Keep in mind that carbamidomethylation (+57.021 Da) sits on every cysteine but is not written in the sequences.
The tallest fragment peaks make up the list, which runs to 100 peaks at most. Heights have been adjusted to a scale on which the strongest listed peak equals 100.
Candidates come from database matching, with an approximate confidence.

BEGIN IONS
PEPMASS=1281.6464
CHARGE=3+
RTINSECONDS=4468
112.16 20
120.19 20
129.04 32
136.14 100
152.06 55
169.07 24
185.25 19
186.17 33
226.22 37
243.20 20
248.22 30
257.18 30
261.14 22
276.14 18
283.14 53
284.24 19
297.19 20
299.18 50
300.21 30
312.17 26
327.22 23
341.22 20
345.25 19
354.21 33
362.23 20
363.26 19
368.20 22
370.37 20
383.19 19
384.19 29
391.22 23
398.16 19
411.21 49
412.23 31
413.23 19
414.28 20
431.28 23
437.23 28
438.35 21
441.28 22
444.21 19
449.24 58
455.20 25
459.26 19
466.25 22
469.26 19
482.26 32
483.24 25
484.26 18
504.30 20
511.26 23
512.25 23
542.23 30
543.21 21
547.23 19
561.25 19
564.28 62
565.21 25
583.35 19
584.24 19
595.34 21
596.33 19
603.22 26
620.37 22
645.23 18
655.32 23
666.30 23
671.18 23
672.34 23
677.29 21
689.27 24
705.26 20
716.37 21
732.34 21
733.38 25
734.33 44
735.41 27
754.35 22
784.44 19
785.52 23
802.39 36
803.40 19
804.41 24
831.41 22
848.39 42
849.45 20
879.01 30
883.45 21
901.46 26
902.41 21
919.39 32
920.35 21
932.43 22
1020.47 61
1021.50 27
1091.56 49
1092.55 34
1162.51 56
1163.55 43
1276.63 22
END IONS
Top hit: FAGDLGQLVAGQIM[+15.9949]QSPAGKTPQGQALAATANGIDSNTK (high)
Mods: oxidation on M14 | Intensity explained: 35% | Cleavages seen: 17 of 38 | Protein: Long-chain fatty acid transport protein (fadL, Q8XCN6) | Position in protein: 183-221 | Neutral mass: 3841.917 Da | Order taken from the database: F1-G3, V9-T21, P22-L27, N37-K39
Annotation: 129.04 -> y1-H2O, 248.22 -> y2 or a3, 276.14 -> b3, 362.23 -> y3, 391.22 -> b4, 449.24 -> y4, 504.30 -> b5, 547.23 -> y5-NH3, 561.25 -> b6, 564.28 -> y5, 565.21 -> y5 13C, 677.29 -> y6, 689.27 -> b7, 716.37 -> y7-H2O, 734.33 -> y7, 735.41 -> y7 13C, 802.39 -> b8, 803.40 -> b8 13C, 831.41 -> y8-NH3, 848.39 -> y8, 849.45 -> y8 13C, 879.01 -> y18²⁺, 883.45 -> b9-H2O, 901.46 -> b9 or y9-H2O, 919.39 -> y9, 920.35 -> y9 13C, 1020.47 -> y10, 1021.50 -> y10 13C, 1091.56 -> y11, 1162.51 -> y12, 1163.55 -> y12 13C

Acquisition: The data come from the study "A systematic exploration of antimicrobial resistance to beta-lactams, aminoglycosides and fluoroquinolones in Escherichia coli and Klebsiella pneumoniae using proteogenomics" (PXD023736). Organism(s): Escherichia coli. Experimental condition: material: cell pellet; medium: Mueller-Hinton II broth; time: overnight culture. The digest was prepared with trypsin. The mass spectrometer used was Orbitrap Fusion Lumos, with HCD as the fragmentation method. Low-resolution MS/MS; allow 0.5 m/z on fragment masses.